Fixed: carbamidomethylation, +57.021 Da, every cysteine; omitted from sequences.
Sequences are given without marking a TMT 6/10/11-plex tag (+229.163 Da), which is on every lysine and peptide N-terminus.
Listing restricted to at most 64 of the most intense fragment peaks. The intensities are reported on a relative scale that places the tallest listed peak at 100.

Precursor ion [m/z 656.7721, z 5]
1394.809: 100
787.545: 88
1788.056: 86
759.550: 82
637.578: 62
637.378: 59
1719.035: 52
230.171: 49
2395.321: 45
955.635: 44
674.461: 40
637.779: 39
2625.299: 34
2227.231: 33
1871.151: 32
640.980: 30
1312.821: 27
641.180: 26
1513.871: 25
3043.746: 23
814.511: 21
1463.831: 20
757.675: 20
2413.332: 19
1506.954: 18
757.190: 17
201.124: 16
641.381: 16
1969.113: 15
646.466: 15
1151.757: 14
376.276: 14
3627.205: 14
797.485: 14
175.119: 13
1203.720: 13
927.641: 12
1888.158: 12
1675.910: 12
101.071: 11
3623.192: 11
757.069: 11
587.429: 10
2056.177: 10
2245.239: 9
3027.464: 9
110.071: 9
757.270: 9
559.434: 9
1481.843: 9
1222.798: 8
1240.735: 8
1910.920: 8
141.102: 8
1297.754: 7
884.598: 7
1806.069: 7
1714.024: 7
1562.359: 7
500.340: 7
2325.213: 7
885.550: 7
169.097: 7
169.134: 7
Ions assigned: y1 +R 175.119 | y5 814.511 | y6 +A 885.550 | y10 1240.735 | y11 +G 1297.754 | y12 +P 1394.809 | y20 2325.213 | b1 +K 587.429 | b2 +S 674.461 | b3 +L 787.545 | b4 +P 884.598 | b5 +A 955.635 | b7 +PV 1151.757 | b8 +A 1222.798 | b10 +QR 1506.954 | b12 +PD 1719.035 | y5-NH3 797.485 | y13-H3PO4 1463.831 | y15-H3PO4 1675.910 | y20-H3PO4 2227.231 | b13-H3PO4 1788.056 | b17-H3PO4 2056.177 | a1 559.434 | a2 646.466 | a3 759.550 | a5 927.641 | internal-PA-CO 141.102 | internal-PA 169.097 | internal-SL 201.124 | Q immonium 101.071 | intact tag 230.171
Best match: KSLPAPVAQRPDS[Phospho]PGGGLQAPGQKR
ID confidence: confident
Modified residues: phosphorylation on S13
Molecular formula: C132[13C]12H243N39[15N]3O42P
Calculated mass: 3278.8221 Da
Mass error: +0.6 ppm
Cleavages seen: 15 of 24
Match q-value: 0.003
Source protein: Intracellular hyaluronan-binding protein 4 (HABP4, Q5JVS0)
Species: Homo sapiens
Precursor neutral mass: 3278.824 Da

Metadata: The sample comes from Homo sapiens. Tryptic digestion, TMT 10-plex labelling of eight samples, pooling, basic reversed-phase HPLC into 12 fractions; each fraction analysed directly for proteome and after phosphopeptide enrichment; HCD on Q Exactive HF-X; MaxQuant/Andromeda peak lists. Sample details: strain: iPSC line with NKX2-1 GFP and SFTPC tdTomato reporters; material: iPSC-derived alveolar epithelial type 2 cells; genotype: doxycycline-inducible KRAS G12D in AAVS1; extract: phosphopeptide enrichment; tmt mix: doxycycline vs vehicle. The protease used was trypsin. Recorded on Q Exactive HF-X. Charge deconvolution was applied to those fragments whose charge was readable.